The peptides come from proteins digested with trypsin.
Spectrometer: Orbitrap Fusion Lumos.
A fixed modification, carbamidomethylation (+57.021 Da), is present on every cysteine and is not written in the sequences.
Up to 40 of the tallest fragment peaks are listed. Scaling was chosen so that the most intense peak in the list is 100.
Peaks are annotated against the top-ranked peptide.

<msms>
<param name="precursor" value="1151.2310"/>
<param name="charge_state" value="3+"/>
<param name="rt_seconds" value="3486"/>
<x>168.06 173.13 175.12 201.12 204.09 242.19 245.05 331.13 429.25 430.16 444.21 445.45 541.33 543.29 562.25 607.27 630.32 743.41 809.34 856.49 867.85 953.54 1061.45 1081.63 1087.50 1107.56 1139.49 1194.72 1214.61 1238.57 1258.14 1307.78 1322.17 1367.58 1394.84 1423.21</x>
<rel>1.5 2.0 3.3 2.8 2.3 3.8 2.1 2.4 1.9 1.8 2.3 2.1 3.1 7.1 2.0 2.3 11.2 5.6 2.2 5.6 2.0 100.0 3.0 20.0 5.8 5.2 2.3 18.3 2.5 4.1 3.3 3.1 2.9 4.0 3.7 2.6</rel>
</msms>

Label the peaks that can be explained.
175.12 is y(1) +R; 543.29 is y(5); 630.32 is y(6) +S; 743.41 is y(7) +I; 856.49 is y(8) +L; 953.54 is y(9) +P; 1081.63 is y(10) +K; 541.33 is y(10)^2; 1194.72 is y(11) +L; 1307.78 is y(12) +I; 1394.84 is y(13) +S; 1107.56 is y(21)^2; 1214.61 is y(23)^2 +DV; 1258.14 is y(24)^2 +S; 1322.17 is y(25)^2 +K; 1423.21 is y(27)^2 +SD; 201.12 is b(2) +IS; 444.21 is b(4) +EN; 607.27 is b(5) +Y; 809.34 is b(7) +SD; 1139.49 is b(10) +KSD; 1238.57 is b(11) +V; 1367.58 is b(12) +E; 173.13 is a(2); 242.19 is LK internal; 331.13 is SEN internal; 430.16 is ENAD internal

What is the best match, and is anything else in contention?
ISENYSDKSDVENADESSSSILKPLISPAAER
Confidence: 0.99